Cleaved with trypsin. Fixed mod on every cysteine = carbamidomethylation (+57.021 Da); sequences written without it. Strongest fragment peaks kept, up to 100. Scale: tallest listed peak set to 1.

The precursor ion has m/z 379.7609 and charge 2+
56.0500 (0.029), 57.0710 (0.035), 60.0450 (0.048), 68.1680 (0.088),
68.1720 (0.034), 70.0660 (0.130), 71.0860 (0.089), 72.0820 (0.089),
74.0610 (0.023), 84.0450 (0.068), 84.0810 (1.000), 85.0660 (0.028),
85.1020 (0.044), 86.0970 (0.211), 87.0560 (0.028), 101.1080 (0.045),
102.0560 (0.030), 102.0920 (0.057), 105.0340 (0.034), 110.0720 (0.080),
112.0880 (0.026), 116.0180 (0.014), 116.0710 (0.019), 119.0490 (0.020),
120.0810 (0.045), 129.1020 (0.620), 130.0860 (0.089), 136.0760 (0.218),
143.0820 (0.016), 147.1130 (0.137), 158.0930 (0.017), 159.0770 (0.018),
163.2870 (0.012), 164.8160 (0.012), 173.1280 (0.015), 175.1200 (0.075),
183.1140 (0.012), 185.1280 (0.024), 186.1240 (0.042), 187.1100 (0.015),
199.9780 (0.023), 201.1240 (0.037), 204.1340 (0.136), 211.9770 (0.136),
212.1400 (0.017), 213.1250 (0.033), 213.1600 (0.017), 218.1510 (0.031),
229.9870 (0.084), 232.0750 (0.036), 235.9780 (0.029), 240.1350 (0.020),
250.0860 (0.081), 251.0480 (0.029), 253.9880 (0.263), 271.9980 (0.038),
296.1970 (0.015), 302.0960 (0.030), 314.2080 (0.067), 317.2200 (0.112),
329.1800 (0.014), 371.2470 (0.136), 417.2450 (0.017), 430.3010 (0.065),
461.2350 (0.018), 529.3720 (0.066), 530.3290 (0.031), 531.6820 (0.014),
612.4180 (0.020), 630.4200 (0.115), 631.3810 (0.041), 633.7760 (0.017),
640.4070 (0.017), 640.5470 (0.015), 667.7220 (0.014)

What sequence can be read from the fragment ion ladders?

Neutral mass 757.507 Da (precursor m/z 379.7609, 2+).

y series, C-terminal end first, starting from the mass of water plus a proton (19.018):
y1 147.1130: +128.0952 = K
y2 204.1340: +57.0210 = G
y3 317.2200: +113.0860 = L/I
y4 430.3010: +113.0810 = L/I
y5 529.3720: +99.0710 = V
y6 630.4200: +101.0480 = T
From the final y ion to the full peptide (MH+): 128.09 = K

With a calculated mass of 757.506 Da, KTVLLGK is the matched peptide. The masses do not tell L from I, so that choice is not read from the ladders.

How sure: 0.99
Peaks accounted for:
72.0820,imm. V
74.0610,imm. T
84.0810,imm. K-NH3
86.0970,imm. L/I
101.1080,a1+
129.1020,y1-H2O+
130.0860,y1-NH3+
147.1130,y1+
186.1240,y2-H2O+
187.1100,y2-NH3+
204.1340,y2+
212.1400,b2-H2O+
213.1250,b2-NH3+
296.1970,int(TVL-H2O)
314.2080,int(TVL)
317.2200,y3+
371.2470,parent-NH3++
430.3010,y4+
529.3720,y5+
612.4180,b6+
630.4200,y6+